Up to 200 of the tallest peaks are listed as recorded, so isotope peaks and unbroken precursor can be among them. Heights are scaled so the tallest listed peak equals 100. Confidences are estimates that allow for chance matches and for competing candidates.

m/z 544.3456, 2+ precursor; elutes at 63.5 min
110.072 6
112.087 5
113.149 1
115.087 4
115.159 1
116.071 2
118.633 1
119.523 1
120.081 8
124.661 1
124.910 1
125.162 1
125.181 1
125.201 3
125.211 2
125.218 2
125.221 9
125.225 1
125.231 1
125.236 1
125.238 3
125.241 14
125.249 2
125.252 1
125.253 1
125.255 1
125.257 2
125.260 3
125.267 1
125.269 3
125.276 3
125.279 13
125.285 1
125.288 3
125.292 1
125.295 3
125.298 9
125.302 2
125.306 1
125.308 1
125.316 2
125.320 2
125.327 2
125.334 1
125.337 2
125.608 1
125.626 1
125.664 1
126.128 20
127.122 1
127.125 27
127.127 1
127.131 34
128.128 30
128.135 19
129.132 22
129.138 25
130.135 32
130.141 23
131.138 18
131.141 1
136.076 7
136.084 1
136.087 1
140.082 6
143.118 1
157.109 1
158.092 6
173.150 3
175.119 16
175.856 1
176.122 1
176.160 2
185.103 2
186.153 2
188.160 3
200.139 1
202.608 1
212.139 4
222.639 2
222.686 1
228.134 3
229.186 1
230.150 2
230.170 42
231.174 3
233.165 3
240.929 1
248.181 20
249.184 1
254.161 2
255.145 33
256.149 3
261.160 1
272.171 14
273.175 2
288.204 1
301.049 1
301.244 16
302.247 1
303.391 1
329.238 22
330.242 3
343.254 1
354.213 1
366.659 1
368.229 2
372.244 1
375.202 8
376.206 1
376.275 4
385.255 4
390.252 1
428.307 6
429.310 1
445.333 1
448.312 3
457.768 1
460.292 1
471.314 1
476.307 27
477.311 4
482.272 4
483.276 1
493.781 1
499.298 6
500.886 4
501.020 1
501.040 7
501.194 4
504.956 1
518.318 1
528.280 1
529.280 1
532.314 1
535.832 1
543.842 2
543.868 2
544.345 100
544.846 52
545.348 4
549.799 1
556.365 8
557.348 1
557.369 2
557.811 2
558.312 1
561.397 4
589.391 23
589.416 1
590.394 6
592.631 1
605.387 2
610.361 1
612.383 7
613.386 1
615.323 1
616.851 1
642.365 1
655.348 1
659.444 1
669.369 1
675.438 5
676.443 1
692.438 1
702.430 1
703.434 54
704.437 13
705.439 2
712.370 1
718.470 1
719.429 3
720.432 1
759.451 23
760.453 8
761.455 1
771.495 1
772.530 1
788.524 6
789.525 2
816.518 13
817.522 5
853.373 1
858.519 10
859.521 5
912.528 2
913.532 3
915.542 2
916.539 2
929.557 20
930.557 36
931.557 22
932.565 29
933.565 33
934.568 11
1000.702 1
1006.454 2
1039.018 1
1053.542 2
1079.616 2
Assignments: y1 +R at 175.119, y2 +P at 272.171, y3 +L at 385.255, y4 +N at 499.298, y5 +I at 612.383, y6 +F at 759.451, b1 +(+229.16)-V at 329.238, b2 +F at 476.307, b3 +I at 589.391, b4 +N at 703.434, b5 +L at 816.518, y1-H2O at 157.109, y1-NH3 at 158.092, y2-H2O at 254.161, y2-NH3 at 255.145, y3-NH3 at 368.229, y4-NH3 at 482.272, a1 at 301.244, a2 at 448.312, a3 at 561.397, a4 at 675.438, a5 at 788.524, precursor-NH3^2 at 535.832, precursor^2 at 544.345, int FIN at 375.202, imm R-NH3 at 112.087, imm F at 120.081, cleaved tag at 230.170, reporter ion at 126.128, reporter ion at 127.122, reporter ion at 127.125, reporter ion at 127.127, reporter ion at 127.131, reporter ion at 128.128, reporter ion at 128.135, reporter ion at 129.132, reporter ion at 129.138, reporter ion at 130.135, reporter ion at 130.141, reporter ion at 131.138, reporter ion at 131.141, y1 M+1 at 176.122, cleaved tag M+1 at 231.174, y2-NH3 M+1 at 256.149, y2 M+1 at 273.175, a1 M+1 at 302.247, b1 M+1 at 330.242, int FIN M+1 at 376.206, b2 M+1 at 477.311, y4-NH3 M+1 at 483.276, precursor^2 M+1 at 544.846, precursor^2 M+2 at 545.348, b3 M+1 at 590.394, y5 M+1 at 613.386, a4 M+1 at 676.443, b4 M+1 at 704.437, b4 M+2 at 705.439, y6 M+1 at 760.453, y6 M+2 at 761.455, a5 M+1 at 789.525, b5 M+1 at 817.522
Proposed sequence: (+229.16)-VFINLPR
Confidence: probable, 95%
Runners-up: (+229.16)-VFLNIPR (outside chance, 5%)
These differ only by I and L, which have the same mass.
PTMs: a TMT 6/10/11-plex tag on the N-terminus; Molecular formula: C49[13C]4H87N12[15N]O11; Theoretical neutral mass: 1086.6753 Da; Precursor error: +1.3 ppm; Explained intensity: 64%; Backbone bonds with an ion: 6 of 6; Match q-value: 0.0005; Measured neutral mass: 1086.677 Da

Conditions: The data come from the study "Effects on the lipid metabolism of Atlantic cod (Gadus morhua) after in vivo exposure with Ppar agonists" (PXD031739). The analysed material came from Gadus morhua. The protein sample was treated with trypsin for digestion. Spectra were acquired by HCD fragmentation; the instrument was Q Exactive.